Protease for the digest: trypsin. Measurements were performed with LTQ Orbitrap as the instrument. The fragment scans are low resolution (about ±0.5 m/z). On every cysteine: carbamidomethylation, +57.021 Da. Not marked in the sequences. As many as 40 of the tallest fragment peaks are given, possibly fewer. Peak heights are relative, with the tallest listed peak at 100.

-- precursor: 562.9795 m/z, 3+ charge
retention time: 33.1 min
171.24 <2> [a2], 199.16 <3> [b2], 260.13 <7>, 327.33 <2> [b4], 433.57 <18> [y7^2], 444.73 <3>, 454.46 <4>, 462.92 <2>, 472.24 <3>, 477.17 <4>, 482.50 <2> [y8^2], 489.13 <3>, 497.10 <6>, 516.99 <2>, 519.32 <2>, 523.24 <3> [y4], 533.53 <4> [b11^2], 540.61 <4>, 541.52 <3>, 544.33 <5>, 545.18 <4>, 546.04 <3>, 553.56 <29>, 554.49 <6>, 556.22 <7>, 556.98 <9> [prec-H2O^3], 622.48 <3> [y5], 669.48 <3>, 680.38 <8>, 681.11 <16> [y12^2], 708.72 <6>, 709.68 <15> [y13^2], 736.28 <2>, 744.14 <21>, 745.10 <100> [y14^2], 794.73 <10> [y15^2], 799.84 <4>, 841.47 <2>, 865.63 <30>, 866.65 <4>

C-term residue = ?
Residue: lysine (K).

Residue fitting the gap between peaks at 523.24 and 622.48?
Subtraction gives 99.24, which matches the residue mass of valine (V) (99.07).

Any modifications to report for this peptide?
None.

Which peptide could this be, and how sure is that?
VVAGPGDKPMIVVNYK (prob. 99%)